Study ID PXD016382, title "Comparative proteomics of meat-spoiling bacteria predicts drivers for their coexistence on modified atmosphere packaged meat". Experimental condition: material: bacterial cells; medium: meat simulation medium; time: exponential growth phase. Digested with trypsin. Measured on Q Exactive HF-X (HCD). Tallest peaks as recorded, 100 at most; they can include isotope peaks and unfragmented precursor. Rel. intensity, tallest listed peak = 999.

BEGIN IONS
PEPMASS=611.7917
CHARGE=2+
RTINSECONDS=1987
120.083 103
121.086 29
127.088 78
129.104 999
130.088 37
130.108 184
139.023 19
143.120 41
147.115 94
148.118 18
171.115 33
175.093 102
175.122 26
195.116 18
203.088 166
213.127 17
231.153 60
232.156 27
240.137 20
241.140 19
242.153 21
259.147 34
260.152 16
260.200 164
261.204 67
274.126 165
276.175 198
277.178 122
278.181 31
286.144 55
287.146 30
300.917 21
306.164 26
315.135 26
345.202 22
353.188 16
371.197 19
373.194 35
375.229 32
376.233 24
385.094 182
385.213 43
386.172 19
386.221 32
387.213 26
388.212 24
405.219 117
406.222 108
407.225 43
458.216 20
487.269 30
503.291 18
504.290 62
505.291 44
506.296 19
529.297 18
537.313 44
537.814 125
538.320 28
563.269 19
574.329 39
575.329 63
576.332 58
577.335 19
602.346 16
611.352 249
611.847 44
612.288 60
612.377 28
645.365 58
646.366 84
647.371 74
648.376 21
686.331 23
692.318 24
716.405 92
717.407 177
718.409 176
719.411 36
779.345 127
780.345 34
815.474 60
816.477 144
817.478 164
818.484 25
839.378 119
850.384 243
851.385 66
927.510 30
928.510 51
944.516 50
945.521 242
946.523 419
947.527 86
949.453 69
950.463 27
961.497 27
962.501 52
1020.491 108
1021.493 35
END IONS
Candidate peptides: {"AMAVASEQEMR": "99%"}
Monoisotopic mass: 1221.5482 Da | Precursor error: +16.9 ppm | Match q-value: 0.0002 | Measured neutral mass: 1221.569 Da
Identified fragments: 175.12 y1 | 306.16 y2 | 563.27 y4 | 692.32 y5 | 779.35 y6 | 850.38 y7 | 949.45 y8 | 1020.49 y9 | 203.09 b2 | 274.13 b3 | 373.19 b4 | 175.09 a2 | 345.20 a4 | 780.35 y6 iso1 | 851.39 y7 iso1 | 950.46 y8 iso1 | 1021.49 y9 iso1
Looks chimeric with: FKEVAAAQDIK (2+), giving 147.12 y1 | 260.20 y2 | 276.18 b2 | 375.23 y3 | 405.22 b3 | 503.29 y4 | 504.29 b4 | 574.33 y5 | 575.33 b5 | 645.37 y6 | 646.37 b6 | 716.41 y7 | 717.41 b7 | 815.47 y8 | 944.52 y9